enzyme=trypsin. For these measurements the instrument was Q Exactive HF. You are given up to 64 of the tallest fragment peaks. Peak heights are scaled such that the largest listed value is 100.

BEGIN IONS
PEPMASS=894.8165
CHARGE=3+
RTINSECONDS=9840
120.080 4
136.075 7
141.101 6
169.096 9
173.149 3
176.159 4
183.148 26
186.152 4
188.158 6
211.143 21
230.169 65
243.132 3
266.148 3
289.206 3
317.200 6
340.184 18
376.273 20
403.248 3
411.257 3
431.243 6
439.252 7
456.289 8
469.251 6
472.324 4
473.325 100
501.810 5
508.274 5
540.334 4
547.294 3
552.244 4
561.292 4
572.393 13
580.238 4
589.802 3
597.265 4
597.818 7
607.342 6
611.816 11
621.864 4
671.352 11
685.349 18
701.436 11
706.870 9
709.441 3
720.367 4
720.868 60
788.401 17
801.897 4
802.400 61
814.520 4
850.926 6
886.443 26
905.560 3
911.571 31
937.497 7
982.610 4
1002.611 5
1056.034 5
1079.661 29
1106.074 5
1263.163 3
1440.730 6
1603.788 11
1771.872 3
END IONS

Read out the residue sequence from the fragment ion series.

The precursor appears at m/z 894.8165 with charge 3+; its neutral mass is 2681.428 Da.

y series, read from the C-terminus, beginning at water plus a proton (19.018):
y1 376.273: +357.255 = K(+229.16)
y2 473.325: +97.052 = P
y3 572.393: +99.068 = V
y4 701.436: +129.043 = E
y5 814.520: +113.084 = L/I
y6 911.571: +97.051 = P
y7 982.610: +71.039 = A
y8 1079.661: +97.051 = P
What remains between the final y ion and the whole peptide (MH+)? 1602.77 = unidentified residues

b-ion ladder, read starting at the N-terminus, from a single proton (1.007):
b1 317.200: +316.193 = S with the terminal +229.16
b2 431.243: +114.043 = N
b3 580.238: +148.995 = C(+45.99)
b4 937.497: +357.259 = K(+229.16)
b? 1440.730: +503.233 = unidentified residues
b? 1603.788: +163.058 = Y
b? 1771.872: +168.084 = tentatively A + P, order unknown

Reading, N- to C-terminus: [+229.1629]-SNC[+45.9877]K[+229.1629][503.233]YPAPLEVPK[+229.1629] (unresolved stretches are given as masses). I and L are not distinguished.

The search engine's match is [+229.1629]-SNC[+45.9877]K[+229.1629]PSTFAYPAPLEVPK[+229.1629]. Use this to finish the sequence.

PSTFA accounts for the 503.233 gap (calc. 503.238).
The whole peptide comes to 2681.453 Da, against 2681.428 measured.

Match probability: 0.99
Ions assigned: 376.27 (y1), 473.33 (y2), 572.39 (y3), 701.44 (y4), 814.52 (y5), 911.57 (y6), 456.29 (y6++), 982.61 (y7), 1079.66 (y8), 540.33 (y8++), 621.86 (y9++), 317.20 (b1), 431.24 (b2), 580.24 (b3), 937.50 (b4), 469.25 (b4++), 561.29 (b6++), 611.82 (b7++), 685.35 (b8++), 1440.73 (b9), 720.87 (b9++), 1603.79 (b10), 802.40 (b10++), 850.93 (b11++), 1771.87 (b12), 886.44 (b12++), 1056.03 (b15++), 289.21 (a1), 403.25 (a2), 552.24 (a3), 141.10 (int PA-CO), 169.10 (int PA), 183.15 (int PL-CO), 211.14 (int PL), 243.13 (int LE), 266.15 (int PAP), 340.18 (int PLE), 439.25 (int PLEV), 508.27 (int PAPLE), 607.34 (int PAPLEV), 120.08 (F immonium), 136.08 (Y immonium), 230.17 (tag ion)